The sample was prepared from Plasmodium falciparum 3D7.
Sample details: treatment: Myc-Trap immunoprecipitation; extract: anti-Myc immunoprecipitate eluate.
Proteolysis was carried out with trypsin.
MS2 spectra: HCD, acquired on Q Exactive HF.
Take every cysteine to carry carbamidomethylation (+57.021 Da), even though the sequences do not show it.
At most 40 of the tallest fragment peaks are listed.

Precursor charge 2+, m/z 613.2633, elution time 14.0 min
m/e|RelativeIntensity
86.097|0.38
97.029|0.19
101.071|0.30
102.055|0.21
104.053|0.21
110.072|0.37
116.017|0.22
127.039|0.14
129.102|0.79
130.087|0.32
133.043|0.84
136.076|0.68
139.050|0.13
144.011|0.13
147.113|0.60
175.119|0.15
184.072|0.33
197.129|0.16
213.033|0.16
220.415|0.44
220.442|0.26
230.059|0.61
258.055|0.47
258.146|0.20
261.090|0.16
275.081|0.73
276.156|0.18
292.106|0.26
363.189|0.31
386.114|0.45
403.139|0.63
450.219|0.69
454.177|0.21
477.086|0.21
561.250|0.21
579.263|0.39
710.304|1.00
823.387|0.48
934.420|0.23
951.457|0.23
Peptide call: CNQIMESSEK [secure, 99%]
Modified residues: only the fixed ones
Molecular formula: C47H80N14O20S2
Calculated monoisotopic mass: 1224.5115 Da
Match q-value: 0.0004
Peptide ends: one end was not made by the enzyme
Matched peaks: 710.304 (y6+), 133.043 (a1+), 129.102 (y1-H2O+), 275.081 (b2+), 450.219 (y4+), 403.139 (b3+), 147.113 (y1+), 823.387 (y7+), 258.055 (b2-NH3+), 386.114 (b3-NH3+), 579.263 (y5+), 86.097 (L/I immonium), 130.087 (y1-NH3+), 363.189 (y3+), 101.071 (Q immonium), 934.420 (y8-NH3+), 102.055 (E immonium), 104.053 (M immonium), 561.250 (y5-H2O+), 258.146 (y2-H2O+), 276.156 (y2+), 261.090 (ME internal)